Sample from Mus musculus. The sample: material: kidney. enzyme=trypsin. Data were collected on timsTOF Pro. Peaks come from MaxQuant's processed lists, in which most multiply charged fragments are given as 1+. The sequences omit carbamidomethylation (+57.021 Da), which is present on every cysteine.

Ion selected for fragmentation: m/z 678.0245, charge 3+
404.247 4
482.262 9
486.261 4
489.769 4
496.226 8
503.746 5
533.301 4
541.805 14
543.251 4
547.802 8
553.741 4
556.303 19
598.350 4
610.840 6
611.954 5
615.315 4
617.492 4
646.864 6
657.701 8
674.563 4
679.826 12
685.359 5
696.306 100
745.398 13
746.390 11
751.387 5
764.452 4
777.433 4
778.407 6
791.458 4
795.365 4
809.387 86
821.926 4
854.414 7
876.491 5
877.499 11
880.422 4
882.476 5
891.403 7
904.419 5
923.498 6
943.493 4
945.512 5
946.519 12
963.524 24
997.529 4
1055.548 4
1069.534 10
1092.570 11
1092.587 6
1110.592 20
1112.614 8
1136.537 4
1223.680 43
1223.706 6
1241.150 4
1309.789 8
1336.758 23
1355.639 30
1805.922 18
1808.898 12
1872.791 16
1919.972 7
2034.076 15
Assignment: LLVEHQGVSFLLAEM[Oxidation]AMK, probability 0.60; else LLVEHQGVSFLLAEMAM[Oxidation]K, probability 0.40
Protein: Medium-chain specific acyl-CoA dehydrogenase, mitochondrial (Acadm, P45952) | Position in protein: 312-329 | Species: Mus musculus | Precursor neutral mass: 2031.052 Da
Ions assigned for the leading candidate: 496.226 -> y4 | 696.306 -> y6 | 809.387 -> y7 | 1069.534 -> y9 | 1805.922 -> y16 | 777.433 -> b7 | 876.491 -> b8 | 963.524 -> b9 | 482.262 -> b9^2 | 1110.592 -> b10 | 1223.680 -> b11 | 1336.758 -> b12 | 943.493 -> b17^2 | 1092.570 -> y10-CH4SO | 945.512 -> b9-H2O | 1092.587 -> b10-H2O